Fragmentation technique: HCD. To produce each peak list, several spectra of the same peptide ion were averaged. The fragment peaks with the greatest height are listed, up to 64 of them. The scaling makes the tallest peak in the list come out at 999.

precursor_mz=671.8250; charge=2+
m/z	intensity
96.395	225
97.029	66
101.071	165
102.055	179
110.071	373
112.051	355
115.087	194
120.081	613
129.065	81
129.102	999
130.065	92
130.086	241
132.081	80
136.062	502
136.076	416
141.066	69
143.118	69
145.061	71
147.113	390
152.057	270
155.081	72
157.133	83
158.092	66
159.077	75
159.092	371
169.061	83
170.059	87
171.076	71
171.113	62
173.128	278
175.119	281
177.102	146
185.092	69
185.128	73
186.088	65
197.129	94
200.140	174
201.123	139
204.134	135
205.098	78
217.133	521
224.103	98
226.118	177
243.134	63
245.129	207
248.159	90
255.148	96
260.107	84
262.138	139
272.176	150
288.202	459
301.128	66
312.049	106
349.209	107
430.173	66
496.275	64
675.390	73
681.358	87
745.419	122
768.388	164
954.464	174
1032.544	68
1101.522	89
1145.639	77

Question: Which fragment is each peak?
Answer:
129.102,y1-H2O
120.081,F immonium
147.113,y1
159.092,W immonium
130.086,y1-NH3
954.464,y8
101.071,Q immonium
768.388,y7
349.209,y3
224.103,b3-H2O
248.159,y2
1101.522,y9
681.358,y6
145.061,b2
496.275,y4

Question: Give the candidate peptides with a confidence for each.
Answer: GSPFWSGQFTTK
Certainty: 99%
Competing matches: none found

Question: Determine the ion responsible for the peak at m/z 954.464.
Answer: The annotation at m/z 954.464 is y8, which stands for the last 8 residues (WSGQFTTK), charge 1+.